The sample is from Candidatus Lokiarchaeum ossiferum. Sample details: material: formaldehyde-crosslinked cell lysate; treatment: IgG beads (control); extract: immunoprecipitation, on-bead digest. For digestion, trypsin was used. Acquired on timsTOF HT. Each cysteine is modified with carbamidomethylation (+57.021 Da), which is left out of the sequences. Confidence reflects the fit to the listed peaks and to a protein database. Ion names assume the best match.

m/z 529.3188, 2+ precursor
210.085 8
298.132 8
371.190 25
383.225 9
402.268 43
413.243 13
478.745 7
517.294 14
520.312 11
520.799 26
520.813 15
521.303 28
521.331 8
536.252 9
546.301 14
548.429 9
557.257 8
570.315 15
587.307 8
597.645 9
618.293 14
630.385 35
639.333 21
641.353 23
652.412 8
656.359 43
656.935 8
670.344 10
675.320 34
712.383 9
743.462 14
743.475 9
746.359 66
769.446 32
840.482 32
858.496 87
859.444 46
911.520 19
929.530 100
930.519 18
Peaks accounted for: 371.190 DIAA internal, 402.268 y4, 517.294 y5, 520.312 p-H2O++, 520.799 p-NH3++, 521.303 p-NH3++ isotope, 630.385 y6, 639.333 b6-NH3, 656.359 b6, 743.462 y7, 769.446 b7, 840.482 b8, 858.496 y8, 911.520 b9, 929.530 y9
Proposed peptide: KADLIDIAAK (confidence 99%)
Modifications: none
Elemental formula: C47H84N12O15
Calculated mass: 1056.6179 Da
Precursor mass error: +4.9 ppm
Explained intensity: 58%
Bonds covered: 9 of 9
Protein match: glycine--tRNA ligase (NEF87_004429, A0ABY6HX85)
Species: Candidatus Lokiarchaeum
Order not fixed by the main ion series: none